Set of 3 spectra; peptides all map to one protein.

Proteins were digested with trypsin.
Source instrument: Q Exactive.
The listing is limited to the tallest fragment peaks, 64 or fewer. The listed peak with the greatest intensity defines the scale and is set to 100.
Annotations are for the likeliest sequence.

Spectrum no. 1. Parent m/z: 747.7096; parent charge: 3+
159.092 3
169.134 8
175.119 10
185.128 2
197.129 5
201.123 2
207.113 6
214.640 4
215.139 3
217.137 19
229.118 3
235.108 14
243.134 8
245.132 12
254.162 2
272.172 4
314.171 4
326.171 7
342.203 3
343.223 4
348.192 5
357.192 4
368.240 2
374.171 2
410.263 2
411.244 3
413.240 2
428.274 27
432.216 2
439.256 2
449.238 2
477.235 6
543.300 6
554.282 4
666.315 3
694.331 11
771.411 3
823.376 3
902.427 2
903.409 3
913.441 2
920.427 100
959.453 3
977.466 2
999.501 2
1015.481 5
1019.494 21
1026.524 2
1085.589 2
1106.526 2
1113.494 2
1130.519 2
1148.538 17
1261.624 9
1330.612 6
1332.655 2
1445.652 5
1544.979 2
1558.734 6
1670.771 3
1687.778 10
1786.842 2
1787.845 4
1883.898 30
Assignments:
1883.898 y16
428.274 y3
217.137 a2
245.132 b2
175.119 y1
1687.778 y14
326.171 internal-PVE
1558.734 y13
1330.612 y11
543.300 y4
1015.481 y8
1445.652 y12
1787.845 y15 M+1
554.282 internal-PVEID
214.640 y3²⁺
411.244 y3-NH3
342.203 internal-VEI
771.411 y6
1786.842 y15
439.256 internal-LPVE
410.263 y3-H2O
Assignment: MLLPVEIDLSDEDIDDPRR [0.99]
Another precursor seems to contribute: YALEVPEGWFER (2+, m/z 748.37): b2 235.108, b3 348.192, b4 477.235, y5 694.331, y6 823.376, y7 920.427, y8 1019.494, y9 1148.538, y10 1261.624, y11 1332.655

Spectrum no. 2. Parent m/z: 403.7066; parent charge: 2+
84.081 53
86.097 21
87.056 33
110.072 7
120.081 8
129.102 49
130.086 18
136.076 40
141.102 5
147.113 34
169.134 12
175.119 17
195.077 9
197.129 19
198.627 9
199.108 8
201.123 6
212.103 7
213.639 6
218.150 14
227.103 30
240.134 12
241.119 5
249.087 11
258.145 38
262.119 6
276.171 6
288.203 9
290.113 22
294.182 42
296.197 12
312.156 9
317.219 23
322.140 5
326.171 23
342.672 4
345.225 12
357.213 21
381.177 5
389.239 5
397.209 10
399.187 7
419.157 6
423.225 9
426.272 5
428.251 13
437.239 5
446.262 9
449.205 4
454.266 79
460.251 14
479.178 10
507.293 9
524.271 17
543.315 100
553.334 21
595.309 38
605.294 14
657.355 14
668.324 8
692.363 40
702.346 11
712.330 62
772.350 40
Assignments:
84.081 imm. K-NH3
129.102 y1-H2O
294.182 y2
692.363 y6
595.309 y5
147.113 y1
87.056 a1
130.086 y1-NH3
524.271 y4
423.225 y3
195.077 b2-NH3
120.081 imm. F
212.103 b2
399.187 internal-PATE
276.171 y2-H2O
449.205 internal-ATEF
Assignment: NPATEFK [0.99]
Another precursor seems to contribute: KEPVVNPEVAK (3+, m/z 403.90): y2 218.150, b2 258.145, y3 317.219, y4 446.262, b4 454.266, y5 543.315, b5 553.334, y6 657.355

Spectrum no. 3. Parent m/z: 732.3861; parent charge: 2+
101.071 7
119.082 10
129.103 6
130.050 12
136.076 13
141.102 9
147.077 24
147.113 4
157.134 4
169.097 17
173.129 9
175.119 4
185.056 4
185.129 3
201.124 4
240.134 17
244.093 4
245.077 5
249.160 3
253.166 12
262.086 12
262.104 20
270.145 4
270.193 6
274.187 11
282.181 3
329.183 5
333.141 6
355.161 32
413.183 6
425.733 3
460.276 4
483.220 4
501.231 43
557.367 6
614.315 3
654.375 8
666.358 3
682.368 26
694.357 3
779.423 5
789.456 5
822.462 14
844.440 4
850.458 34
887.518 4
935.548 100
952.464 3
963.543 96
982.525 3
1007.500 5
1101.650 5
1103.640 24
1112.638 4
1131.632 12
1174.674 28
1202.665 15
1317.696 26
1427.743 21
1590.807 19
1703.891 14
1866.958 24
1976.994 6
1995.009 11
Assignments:
935.548 a8
963.543 b8
501.231 y5
850.458 b7
355.161 internal-PAAD
1174.674 a11
1317.696 b12
682.368 b5
147.077 y1
1103.640 a10
262.104 y2
169.097 internal-PA
240.134 internal-PAA
1202.665 b11
822.462 a7
1131.632 b10
130.050 y1-NH3
253.166 b2-NH3
141.102 internal-PA-CO
654.375 a5
101.071 imm. Q
333.141 y3
270.193 b2
413.183 internal-PWE
779.423 b6
245.077 y2-NH3
483.220 y5-H2O
157.134 internal-AL-CO
244.093 y2-H2O
614.315 y6
425.733 b7²⁺
185.129 internal-AL
282.181 internal-PAL
694.357 internal-PWEPAL
Assignment: IRPWEPALPAADQ [0.99]

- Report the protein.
  Segregation and condensation protein A (scpA, A0A0B7GYH5, Treponema phagedenis).

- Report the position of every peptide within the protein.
  NPATEFK (8-14), MLLPVEIDLSDEDIDDPRR (80-98), IRPWEPALPAADQ (238-250).

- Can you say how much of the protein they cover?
  16% of the protein: 39 of 250 residues.